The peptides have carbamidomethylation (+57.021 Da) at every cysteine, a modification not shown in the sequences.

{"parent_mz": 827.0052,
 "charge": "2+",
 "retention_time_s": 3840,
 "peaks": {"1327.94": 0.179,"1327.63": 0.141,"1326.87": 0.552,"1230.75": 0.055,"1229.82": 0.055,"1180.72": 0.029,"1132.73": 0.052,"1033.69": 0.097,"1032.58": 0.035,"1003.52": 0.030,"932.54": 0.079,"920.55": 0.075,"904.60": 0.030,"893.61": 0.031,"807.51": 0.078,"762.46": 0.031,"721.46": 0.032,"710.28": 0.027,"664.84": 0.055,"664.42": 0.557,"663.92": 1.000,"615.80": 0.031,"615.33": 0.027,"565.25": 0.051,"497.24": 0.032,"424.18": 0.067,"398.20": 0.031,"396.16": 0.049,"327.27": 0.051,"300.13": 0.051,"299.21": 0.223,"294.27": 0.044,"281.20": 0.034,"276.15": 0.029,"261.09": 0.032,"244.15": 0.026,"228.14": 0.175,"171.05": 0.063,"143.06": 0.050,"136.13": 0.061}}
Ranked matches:
1. GLGVPPTVGILEILFK, 0.99
Formula: C80H133N17O20 | Calculated mass: 1651.9913 Da | Precursor error: +2.8 ppm | Intensity explained: 58% | Bonds covered: 8 of 15 | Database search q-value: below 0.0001 | From protein: A-type ATP synthase subunit I (Nmar_1693, A9A2R2) | Protein positions: 65-80 | Taxon: Nitrosopumilus maritimus | Measured neutral mass: 1651.996 Da | Order not fixed by the main ion series: G1-L2, T7-V8, G9-I10, L11-L14, F15-K16
Ion assignments:
143.06,a2
171.05,b2
228.14,b3
276.15,y2-H2O
294.27,y2
299.21,a4
327.27,b4
424.18,b5
615.33,y11^2
663.92,y12^2
721.46,b8
762.46,y6
932.54,y8
1132.73,y10
1229.82,y11
1326.87,y12

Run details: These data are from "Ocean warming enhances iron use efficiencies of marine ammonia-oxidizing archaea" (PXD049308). The biological material was derived from Nitrosopumilus maritimus SCM1. Experimental condition: strain: SCM1; material: whole cells; medium: trace metal clean medium with 1 mM ammonia. Digestion enzyme: trypsin. Run on Orbitrap Fusion. MS2 resolution: low (0.5 m/z tolerance).